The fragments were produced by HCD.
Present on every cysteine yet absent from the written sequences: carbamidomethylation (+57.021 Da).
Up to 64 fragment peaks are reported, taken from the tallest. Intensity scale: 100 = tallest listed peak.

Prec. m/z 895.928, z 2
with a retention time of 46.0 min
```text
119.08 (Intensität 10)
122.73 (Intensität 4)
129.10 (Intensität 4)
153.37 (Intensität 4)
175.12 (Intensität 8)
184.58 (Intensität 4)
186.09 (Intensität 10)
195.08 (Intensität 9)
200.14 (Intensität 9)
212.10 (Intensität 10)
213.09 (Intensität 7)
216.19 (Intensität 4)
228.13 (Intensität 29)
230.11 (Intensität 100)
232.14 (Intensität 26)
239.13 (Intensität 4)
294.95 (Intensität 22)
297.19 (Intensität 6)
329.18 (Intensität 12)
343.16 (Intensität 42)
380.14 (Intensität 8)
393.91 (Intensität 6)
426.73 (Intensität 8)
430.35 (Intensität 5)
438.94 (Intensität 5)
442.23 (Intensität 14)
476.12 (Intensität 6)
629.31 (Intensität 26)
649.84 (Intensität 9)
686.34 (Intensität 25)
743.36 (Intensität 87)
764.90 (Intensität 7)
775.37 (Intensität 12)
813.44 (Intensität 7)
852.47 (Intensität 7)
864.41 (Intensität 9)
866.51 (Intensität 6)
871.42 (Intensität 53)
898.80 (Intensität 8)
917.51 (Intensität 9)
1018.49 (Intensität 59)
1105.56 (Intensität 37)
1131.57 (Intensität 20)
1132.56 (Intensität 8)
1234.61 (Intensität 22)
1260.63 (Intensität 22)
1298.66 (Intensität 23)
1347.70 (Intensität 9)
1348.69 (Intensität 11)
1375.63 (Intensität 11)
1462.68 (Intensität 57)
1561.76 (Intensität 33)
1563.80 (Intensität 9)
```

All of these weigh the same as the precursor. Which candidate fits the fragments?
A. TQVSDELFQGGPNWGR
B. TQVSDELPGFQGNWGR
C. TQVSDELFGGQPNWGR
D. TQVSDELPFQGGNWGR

It's A: TQVSDELFQGGPNWGR. Compare the matched b and y ions: 14 for A, 11 for B, 12 for C and 10 for D.

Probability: 99%
What each peak is: 175.12 y1 | 186.09 int(QG) | 200.14 int(QV-CO) | 212.10 b2-H2O | 213.09 b2-NH3 | 228.13 int(QV) | 230.11 b2 | 232.14 y2 | 329.18 b3 | 629.31 y5 | 686.34 y6 | 743.36 y7 | 871.42 y8 | 1018.49 y9 | 1131.57 y10 | 1260.63 y11 | 1375.63 y12 | 1462.68 y13 | 1561.76 y14